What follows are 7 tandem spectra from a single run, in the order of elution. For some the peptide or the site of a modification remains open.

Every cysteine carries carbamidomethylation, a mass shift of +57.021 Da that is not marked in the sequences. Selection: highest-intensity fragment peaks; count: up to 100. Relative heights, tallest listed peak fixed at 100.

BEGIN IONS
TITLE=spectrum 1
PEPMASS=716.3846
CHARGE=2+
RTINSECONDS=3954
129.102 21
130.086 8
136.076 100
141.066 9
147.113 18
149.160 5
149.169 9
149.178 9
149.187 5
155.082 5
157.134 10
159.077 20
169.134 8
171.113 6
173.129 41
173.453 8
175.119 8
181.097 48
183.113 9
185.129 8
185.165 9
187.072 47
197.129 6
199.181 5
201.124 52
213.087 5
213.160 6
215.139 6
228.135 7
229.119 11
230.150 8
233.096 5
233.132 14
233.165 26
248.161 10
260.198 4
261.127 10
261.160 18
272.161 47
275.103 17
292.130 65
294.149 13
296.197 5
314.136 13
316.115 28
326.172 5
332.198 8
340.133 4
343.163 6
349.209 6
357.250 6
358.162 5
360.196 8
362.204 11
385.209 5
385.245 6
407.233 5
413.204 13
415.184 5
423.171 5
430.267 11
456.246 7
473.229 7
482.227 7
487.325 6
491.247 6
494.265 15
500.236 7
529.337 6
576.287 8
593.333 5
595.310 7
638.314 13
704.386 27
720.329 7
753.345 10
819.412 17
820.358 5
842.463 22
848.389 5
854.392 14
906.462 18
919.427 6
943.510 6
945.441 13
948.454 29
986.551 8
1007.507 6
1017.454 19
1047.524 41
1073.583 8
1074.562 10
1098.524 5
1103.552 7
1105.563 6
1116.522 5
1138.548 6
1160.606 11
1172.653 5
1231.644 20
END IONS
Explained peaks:
y1 147.11
y6 704.39
y7 819.41
y8 948.45
y9 1047.52
y10 1160.61
y11 1231.64
b2 201.12
b3 272.16
b4 385.25
y1-H2O 129.10
y1-NH3 130.09
b2-H2O 183.11
a2 173.13
a4 357.25
Call: TVAIVEN[Deamidated]GSWARK
Posterior probability: 99%
Lower-ranked matches: none close

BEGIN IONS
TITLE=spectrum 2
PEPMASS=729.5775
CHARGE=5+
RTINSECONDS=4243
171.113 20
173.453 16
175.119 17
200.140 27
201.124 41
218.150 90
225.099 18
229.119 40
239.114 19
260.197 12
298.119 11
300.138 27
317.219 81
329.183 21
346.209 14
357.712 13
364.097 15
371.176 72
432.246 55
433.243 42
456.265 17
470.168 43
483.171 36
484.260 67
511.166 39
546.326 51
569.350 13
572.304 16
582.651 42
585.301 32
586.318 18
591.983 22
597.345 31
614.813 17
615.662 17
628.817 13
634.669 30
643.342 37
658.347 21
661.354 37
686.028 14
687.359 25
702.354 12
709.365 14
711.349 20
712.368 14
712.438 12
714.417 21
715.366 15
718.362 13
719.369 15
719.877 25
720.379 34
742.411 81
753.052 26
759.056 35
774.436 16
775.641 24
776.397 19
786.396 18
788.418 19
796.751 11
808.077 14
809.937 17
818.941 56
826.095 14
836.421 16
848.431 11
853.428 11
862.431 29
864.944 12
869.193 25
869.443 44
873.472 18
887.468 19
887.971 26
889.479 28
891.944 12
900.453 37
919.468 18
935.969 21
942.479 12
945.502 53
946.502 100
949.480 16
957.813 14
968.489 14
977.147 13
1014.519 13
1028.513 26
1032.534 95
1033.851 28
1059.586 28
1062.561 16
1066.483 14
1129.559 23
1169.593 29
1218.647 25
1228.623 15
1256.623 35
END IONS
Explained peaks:
y2 218.15
y3 346.21
y4 433.24
y5 546.33
y6 661.35
y7 774.44
y9 945.50
y10 1032.53
y11 1169.59
y11 2+ 585.30
y12 1256.62
y12 2+ 628.82
y16 2+ 836.42
y18 2+ 900.45
y19 2+ 935.97
y24 3+ 808.08
y25 3+ 862.43
b2 171.11
b6 572.30
b8 742.41
b9 889.48
b10 946.50
b11 1059.59
b16 2+ 818.94
b17 2+ 887.47
b17 3+ 591.98
b18 3+ 615.66
b19 3+ 634.67
b20 3+ 658.35
b23 3+ 759.06
b24 3+ 796.75
b28 3+ 919.47
y2-H2O 200.14
y2-NH3 201.12
y3-NH3 329.18
y6-H2O 643.34
y10-H2O 1014.52
y18-NH3 2+ 891.94
b16-H2O 2+ 809.94
a8 714.42
internal-SH 225.10
internal-ID 229.12
b17 2+ M+1 887.97
Call: GISGKEGIFGIYAK[Methyl]NSHAGATSNISHSGNIDLSQAK
Posterior probability: 80%
Lower-ranked matches: none close

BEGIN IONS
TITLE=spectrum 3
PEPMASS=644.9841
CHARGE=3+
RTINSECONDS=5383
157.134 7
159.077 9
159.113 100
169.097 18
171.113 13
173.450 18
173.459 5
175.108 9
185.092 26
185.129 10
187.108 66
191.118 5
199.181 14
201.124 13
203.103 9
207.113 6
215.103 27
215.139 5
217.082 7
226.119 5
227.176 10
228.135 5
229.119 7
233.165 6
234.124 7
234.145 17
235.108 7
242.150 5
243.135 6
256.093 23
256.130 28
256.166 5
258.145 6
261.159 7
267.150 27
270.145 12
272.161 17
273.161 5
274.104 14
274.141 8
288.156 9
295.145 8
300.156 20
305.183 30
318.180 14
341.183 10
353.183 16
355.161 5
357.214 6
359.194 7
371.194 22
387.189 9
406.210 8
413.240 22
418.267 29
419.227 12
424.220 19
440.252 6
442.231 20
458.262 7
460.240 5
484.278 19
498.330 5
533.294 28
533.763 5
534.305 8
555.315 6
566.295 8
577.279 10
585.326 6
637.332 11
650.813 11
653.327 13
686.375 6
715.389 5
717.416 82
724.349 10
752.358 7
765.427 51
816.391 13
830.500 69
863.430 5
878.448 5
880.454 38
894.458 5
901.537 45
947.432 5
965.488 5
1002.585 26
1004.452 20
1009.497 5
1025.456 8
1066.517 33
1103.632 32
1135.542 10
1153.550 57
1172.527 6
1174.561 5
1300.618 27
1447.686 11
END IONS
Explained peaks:
y6 765.43
y7 880.45
y8 1009.50
y9 1066.52
y9 2+ 533.76
y10 1153.55
y10 2+ 577.28
y11 1300.62
y11 2+ 650.81
y12 1447.69
y12 2+ 724.35
b2 215.10
y2-H2O 258.15
y7-NH3 863.43
y10-H2O 1135.54
b4-H2O 355.16
a2 187.11
a3 288.16
internal-DTG-H2O 256.09
internal-TGL 272.16
internal-DTG 274.10
internal-GLF 318.18
internal-DTGL 387.19
internal-TGLF 419.23
Call: VDTGLFFSGEN[Deamidated]GYRIEK
Posterior probability: 99%
Lower-ranked matches: none close

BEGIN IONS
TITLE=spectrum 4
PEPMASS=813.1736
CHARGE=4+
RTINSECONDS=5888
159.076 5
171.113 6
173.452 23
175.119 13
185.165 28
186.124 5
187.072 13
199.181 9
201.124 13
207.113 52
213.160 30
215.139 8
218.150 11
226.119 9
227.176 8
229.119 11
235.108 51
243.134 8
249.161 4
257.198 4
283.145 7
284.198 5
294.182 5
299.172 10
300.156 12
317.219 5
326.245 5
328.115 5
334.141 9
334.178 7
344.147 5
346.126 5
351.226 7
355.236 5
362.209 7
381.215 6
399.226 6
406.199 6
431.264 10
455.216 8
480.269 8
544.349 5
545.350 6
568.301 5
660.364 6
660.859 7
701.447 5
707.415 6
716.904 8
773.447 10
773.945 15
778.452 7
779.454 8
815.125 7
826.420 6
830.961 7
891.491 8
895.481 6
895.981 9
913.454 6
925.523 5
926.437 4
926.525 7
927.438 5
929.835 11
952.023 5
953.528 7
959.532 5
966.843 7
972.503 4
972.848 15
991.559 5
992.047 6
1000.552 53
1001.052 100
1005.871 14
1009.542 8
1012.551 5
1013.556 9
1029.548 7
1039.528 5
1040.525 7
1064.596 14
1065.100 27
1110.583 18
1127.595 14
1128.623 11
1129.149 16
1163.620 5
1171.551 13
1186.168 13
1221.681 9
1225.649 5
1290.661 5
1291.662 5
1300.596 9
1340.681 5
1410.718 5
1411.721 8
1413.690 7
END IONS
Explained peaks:
y1 175.12
y4 545.35
y6 701.45
y6 2+ 351.23
y8 959.53
y8 2+ 480.27
y11 2+ 660.36
y12 2+ 716.90
y13 2+ 773.45
y14 2+ 830.96
y15 2+ 895.48
y16 2+ 952.02
y17 2+ 1000.55
y18 2+ 1064.60
y20 2+ 1186.17
y21 2+ 1221.68
y23 3+ 891.49
y24 3+ 929.84
y25 3+ 972.85
y26 3+ 1005.87
y27 3+ 1029.55
b2 235.11
b3 334.18
y17-H2O 2+ 991.56
y17-NH3 2+ 992.05
a2 207.11
internal-AVE 300.16
internal-IIV 326.25
internal-EDT-H2O 328.12
internal-VED 344.15
internal-EDT 346.13
internal-PLED 455.22
internal-PLEDI 568.30
y13 2+ M+1 773.95
y15 2+ M+1 895.98
y17 2+ M+1 1001.05
y18 2+ M+1 1065.10
Call: YAVEDTEAN[Deamidated]KKPLEDIIVFNEEGVTIRR
Posterior probability: 70%
Lower-ranked matches: none close

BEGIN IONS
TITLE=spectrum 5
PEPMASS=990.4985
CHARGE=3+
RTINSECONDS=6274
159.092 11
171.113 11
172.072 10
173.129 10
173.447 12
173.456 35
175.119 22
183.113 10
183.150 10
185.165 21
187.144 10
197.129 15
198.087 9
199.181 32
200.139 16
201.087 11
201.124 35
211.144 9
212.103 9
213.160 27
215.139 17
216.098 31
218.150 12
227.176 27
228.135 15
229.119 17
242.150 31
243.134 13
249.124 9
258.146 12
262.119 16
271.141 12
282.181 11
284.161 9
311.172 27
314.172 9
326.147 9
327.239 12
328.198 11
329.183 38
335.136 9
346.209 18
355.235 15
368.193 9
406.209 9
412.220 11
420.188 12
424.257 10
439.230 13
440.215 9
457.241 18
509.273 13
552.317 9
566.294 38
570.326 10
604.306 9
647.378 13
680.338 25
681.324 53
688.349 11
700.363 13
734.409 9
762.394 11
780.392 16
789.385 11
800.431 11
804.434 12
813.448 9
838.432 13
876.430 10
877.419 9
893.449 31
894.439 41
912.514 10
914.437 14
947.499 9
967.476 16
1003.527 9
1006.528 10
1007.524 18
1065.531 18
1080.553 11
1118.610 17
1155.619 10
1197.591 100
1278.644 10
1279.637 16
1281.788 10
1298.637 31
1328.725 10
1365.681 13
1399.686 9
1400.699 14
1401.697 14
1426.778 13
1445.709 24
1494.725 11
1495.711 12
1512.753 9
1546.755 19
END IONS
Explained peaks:
y2 218.15
y3 346.21
y4 509.27
y5 566.29
y6 681.32
y7 780.39
y8 894.44
y9 1007.52
y12 1279.64
y14 1495.71
b3 242.15
b4 329.18
b5 457.24
b6 570.33
y2-H2O 200.14
y2-NH3 201.12
y3-H2O 328.20
b4-H2O 311.17
b5-H2O 439.23
b5-NH3 440.22
b6-H2O 552.32
internal-GTFN 420.19
Call: GAISQISLTAGTFNIESGNTINVN[Deamidated]GYQAK
Posterior probability: 90%
Lower-ranked matches: none close

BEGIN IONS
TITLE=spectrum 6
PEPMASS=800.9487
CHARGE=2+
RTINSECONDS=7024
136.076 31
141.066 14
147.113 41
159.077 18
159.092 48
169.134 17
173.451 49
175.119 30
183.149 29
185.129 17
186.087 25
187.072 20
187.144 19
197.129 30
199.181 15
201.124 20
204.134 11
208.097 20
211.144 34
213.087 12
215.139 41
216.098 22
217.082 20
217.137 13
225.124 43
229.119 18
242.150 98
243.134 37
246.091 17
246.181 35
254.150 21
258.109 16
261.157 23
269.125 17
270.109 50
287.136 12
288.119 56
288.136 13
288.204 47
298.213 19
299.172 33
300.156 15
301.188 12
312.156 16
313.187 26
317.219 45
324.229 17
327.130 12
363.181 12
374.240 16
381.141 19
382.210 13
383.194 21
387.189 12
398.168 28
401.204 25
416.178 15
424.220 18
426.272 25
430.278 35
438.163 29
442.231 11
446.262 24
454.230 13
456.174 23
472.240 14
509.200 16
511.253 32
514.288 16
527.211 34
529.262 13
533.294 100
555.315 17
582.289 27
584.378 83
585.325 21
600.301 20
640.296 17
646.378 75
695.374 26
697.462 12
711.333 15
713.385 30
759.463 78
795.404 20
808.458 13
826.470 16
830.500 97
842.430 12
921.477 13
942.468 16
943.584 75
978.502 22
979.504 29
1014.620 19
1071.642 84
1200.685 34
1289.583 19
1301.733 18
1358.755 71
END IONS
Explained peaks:
y1 147.11
y2 246.18
y3 317.22
y4 446.26
y5 533.29
y6 646.38
y7 759.46
y8 830.50
y9 943.58
y10 1014.62
y11 1071.64
y12 1200.69
y13 1301.73
y14 1358.76
b2 242.15
b3 299.17
b5 529.26
b2-NH3 225.12
b4-H2O 382.21
b4-NH3 383.19
b5-H2O 511.25
b7-NH3 640.30
internal-EGA 258.11
internal-QGT-H2O 269.13
internal-GTE-H2O 270.11
internal-QGT 287.14
internal-GTE 288.12
internal-LAL 298.21
internal-EAV 300.16
internal-GALA 313.19
internal-SEAV 387.19
internal-ISEA 401.20
internal-QGTE 416.18
Call: IQGTEGALALISEAVK picked at isotope +1
Posterior probability: 90%
Lower-ranked matches: none close

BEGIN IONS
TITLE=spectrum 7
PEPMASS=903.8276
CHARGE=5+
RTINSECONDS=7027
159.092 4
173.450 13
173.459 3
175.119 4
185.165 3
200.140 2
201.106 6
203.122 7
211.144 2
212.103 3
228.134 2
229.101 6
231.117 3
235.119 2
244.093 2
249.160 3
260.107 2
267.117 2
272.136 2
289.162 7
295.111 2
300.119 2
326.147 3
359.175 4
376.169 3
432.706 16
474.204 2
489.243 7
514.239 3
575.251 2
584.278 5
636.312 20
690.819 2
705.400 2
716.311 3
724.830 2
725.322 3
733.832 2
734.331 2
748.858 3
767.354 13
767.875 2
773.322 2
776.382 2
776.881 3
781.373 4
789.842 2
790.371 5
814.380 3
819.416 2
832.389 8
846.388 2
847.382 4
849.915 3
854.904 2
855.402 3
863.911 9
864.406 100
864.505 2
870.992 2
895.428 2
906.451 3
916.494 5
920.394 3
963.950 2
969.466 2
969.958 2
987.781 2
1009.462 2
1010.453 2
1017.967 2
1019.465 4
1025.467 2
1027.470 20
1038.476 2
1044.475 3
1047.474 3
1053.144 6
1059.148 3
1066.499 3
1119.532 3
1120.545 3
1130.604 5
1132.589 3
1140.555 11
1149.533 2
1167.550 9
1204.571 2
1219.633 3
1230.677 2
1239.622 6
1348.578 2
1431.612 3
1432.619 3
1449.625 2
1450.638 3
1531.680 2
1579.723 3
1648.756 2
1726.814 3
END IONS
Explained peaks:
y1 175.12
y2 289.16
y4 489.24
y5 636.31
y6 767.35
y7 864.41
y7 2+ 432.71
y8 1027.47
y8 2+ 514.24
y9 1140.56
y10 1239.62
b2 231.12
b3 359.18
b4 474.20
b5 575.25
b7 832.39
b9 1066.50
b10 1167.55
b10 2+ 584.28
b13 2+ 733.83
b14 2+ 790.37
b15 1726.81
b15 2+ 863.91
b17 2+ 969.47
b26 3+ 1025.47
b27 3+ 1059.15
y2-NH3 272.14
y7-H2O 846.39
y7-NH3 847.38
y8-H2O 1009.46
b7-H2O 814.38
b10-H2O 1149.53
b13-NH3 1449.63
b13-H2O 2+ 724.83
b13-NH3 2+ 725.32
b14-H2O 2+ 781.37
b15-H2O 2+ 854.90
b15-NH3 2+ 855.40
b18-NH3 2+ 1017.97
a2 203.12
internal-PM-CO 201.11
internal-PN 212.10
internal-PM 229.10
internal-PH 235.12
internal-QD 244.09
internal-MQ 260.11
internal-PDS 300.12
internal-PNN 326.15
internal-PMF 376.17
imm. W 159.09
b13 2+ M+1 734.33
b13-NH3 M+1 1450.64
Call: VMQDTKEPHTPDSIFPNNWFSTHYSNTVVLYPMFAENR picked at isotope +2
Posterior probability: 80%
Lower-ranked matches: VMQDTKEPHTPDSIFPNNWFSTHYSN[Deamidated]TVVLYPMFAENR picked at isotope +1 (confidence 10%)

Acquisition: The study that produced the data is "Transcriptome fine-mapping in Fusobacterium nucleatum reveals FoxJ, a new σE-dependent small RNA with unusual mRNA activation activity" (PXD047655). The biological material was derived from Fusobacterium nucleatum subsp. nucleatum ATCC 23726. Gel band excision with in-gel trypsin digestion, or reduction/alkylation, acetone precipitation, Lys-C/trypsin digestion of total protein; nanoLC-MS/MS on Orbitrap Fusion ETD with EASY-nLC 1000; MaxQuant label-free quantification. The sample: strain: ATCC 23726; material: cells; genome: NZ_CP028109.1. Digested with trypsin. Measured on Orbitrap Fusion (HCD).